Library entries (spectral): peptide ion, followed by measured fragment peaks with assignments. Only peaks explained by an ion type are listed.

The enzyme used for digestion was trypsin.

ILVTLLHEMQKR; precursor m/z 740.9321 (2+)
227.1725=18 "b(2)"|409.2763=17 "b(4)-18"|522.3570=22 "b(5)-18"|527.7913=11 "y(8)^2"|540.3712=21 "b(5)"|562.3083=31 "y(4)"|
578.3191=33 "y(9)^2"|627.8435=49 "y(10)^2"|684.3907=34 "y(11)^2"|691.3553=68 "y(5)"|790.5128=10 "b(7)"|828.4102=78 "y(6)"|
941.4973=81 "y(7)"|1480.8582=999 "precursor"
Conf.: very high, 99%

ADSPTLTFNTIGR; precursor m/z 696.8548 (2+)
232.1368=93 "y(2)"|353.1407=163 "b(4)-18"|371.1512=112 "b(4)"|413.2353=69 "internal PTLT"|446.2663=185 "y(4)"|454.1841=116 "b(5)-18"|
472.1971=137 "b(5)"|502.7747=198 "y(9)-18^2"|557.2844=151 "a(6)"|567.2698=208 "b(6)-18"|585.2853=78 "b(6)"|594.8148=269 "y(11)-18^2"|
652.3253=76 "y(12)-18^2"|668.3237=179 "b(7)-18"|686.3391=83 "b(7)"|687.8527=167 "precursor-18^2"|689.3788=42 "y(6)-18"|707.3813=731 "y(6)"|
808.4239=999 "y(7)"|921.5081=526 "y(8)"|1022.5622=251 "y(9)"|1101.5967=223 "y(10)-18"|1119.6212=116 "y(10)"|1188.6246=495 "y(11)-18"|
1206.6361=696 "y(11)"
Conf.: very high, 99%